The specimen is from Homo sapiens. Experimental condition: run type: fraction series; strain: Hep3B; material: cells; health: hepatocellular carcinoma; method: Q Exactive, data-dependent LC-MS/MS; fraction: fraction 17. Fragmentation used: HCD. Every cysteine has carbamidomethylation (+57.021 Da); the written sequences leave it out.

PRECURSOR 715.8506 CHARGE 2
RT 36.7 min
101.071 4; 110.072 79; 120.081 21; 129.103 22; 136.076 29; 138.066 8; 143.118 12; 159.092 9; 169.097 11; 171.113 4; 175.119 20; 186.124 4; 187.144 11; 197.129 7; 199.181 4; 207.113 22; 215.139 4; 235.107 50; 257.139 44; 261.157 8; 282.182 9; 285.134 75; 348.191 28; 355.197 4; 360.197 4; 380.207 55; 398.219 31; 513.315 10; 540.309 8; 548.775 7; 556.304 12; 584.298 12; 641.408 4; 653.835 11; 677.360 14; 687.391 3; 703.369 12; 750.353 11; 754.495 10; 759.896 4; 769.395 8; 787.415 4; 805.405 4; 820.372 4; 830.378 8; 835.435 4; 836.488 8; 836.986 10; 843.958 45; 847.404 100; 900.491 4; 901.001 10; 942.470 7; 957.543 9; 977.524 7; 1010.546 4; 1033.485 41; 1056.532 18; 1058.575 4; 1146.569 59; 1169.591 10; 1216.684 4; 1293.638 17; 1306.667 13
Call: HFLWPGFGENAR, probability 0.99
PTMs: none
Monoisotopic mass: 1429.6891 Da
Mass error: -1.7 ppm
Share of listed intensity explained: 56%
Source protein: Phosphoenolpyruvate carboxykinase [GTP], mitochondrial (PCK2, Q16822)
Residues the ladder does not order: G6-G8, N10-A11
Peak identities:
101.071 4 [unknown]; 110.072 79 [imm H]; 120.081 21 [imm F]; 129.103 22 [unknown]; 136.076 29 [unknown]; 138.066 8 [unknown]; 143.118 12 [unknown]; 159.092 9 [imm W]; 169.097 11 [unknown]; 171.113 4 [unknown]; 175.119 20 [y1]; 186.124 4 [unknown]; 187.144 11 [unknown]; 197.129 7 [unknown]; 199.181 4 [unknown]; 207.113 22 [unknown]; 215.139 4 [unknown]; 235.107 50 [unknown]; 257.139 44 [a2]; 261.157 8 [internal FL]; 282.182 9 [unknown]; 285.134 75 [b2]; 348.191 28 [unknown]; 355.197 4 [unknown]; 360.197 4 [y3]; 380.207 55 [b3-H2O]; 398.219 31 [b3]; 513.315 10 [unknown]; 540.309 8 [unknown]; 548.775 7 [unknown]; 556.304 12 [a4]; 584.298 12 [b4]; 641.408 4 [unknown]; 653.835 11 [unknown]; 677.360 14 [unknown]; 687.391 3 [unknown]; 703.369 12 [unknown]; 750.353 11 [y7]; 754.495 10 [unknown]; 759.896 4 [unknown]; 769.395 8 [unknown]; 787.415 4 [unknown]; 805.405 4 [unknown]; 820.372 4 [unknown]; 830.378 8 [y8-NH3]; 835.435 4 [unknown]; 836.488 8 [unknown]; 836.986 10 [unknown]; 843.958 45 [unknown]; 847.404 100 [y8]; 900.491 4 [unknown]; 901.001 10 [unknown]; 942.470 7 [b8]; 957.543 9 [unknown]; 977.524 7 [unknown]; 1010.546 4 [unknown]; 1033.485 41 [y9]; 1056.532 18 [unknown]; 1058.575 4 [unknown]; 1146.569 59 [y10]; 1169.591 10 [unknown]; 1216.684 4 [unknown]; 1293.638 17 [y11]; 1306.667 13 [unknown]